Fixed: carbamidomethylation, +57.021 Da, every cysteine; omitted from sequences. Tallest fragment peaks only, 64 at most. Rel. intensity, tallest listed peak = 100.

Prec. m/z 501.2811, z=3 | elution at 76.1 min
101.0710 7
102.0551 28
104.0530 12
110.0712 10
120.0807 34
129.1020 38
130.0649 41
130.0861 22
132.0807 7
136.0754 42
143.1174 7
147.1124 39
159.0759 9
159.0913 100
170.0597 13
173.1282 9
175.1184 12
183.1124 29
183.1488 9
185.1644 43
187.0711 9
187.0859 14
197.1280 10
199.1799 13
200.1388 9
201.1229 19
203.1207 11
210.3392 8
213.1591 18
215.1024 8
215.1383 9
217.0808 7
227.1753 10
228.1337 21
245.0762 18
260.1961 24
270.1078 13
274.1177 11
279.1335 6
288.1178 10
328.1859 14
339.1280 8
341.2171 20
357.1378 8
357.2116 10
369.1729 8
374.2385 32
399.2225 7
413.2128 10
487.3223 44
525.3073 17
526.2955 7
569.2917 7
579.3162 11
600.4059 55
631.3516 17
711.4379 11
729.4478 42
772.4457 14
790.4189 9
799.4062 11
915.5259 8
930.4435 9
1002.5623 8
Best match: IVDATSWELLNLK
Confidence in the match: 0.99
PTMs: none
Molecular formula: C69H112N16O21
Share of listed intensity explained: 61%
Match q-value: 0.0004
Observed mass: 1500.821 Da
Assigned peaks: 102.06 (immonium E); 129.10 (y1-H2O); 130.09 (y1-NH3); 147.11 (y1); 159.08 (internal DA-CO); 159.09 (immonium W); 185.16 (a2); 187.07 (internal DA); 199.18 (internal LL-CO); 200.14 (internal LN-CO); 213.16 (b2); 215.10 (internal VD); 227.18 (internal LL); 228.13 (internal LN); 260.20 (y2); 270.11 (internal DAT-H2O); 274.12 (internal SW); 288.12 (internal DAT); 328.19 (b3); 341.22 (internal LLN); 357.21 (y3-NH3); 374.24 (y3); 399.22 (b4); 487.32 (y4); 569.29 (b6-H2O); 579.32 (y10-NH3++); 600.41 (y5); 711.44 (y6-H2O); 729.45 (y6); 915.53 (y7); 1002.56 (y8)

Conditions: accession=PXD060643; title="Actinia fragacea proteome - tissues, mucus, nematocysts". Source organism: Actinia fragacea. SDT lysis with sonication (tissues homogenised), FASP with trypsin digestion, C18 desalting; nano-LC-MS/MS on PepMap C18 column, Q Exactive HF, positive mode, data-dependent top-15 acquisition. Sample conditions: material: nematocysts; extract: SDT buffer protein extract, trypsin digest. Cleaved with trypsin. The mass spectrometer was Q Exactive HF.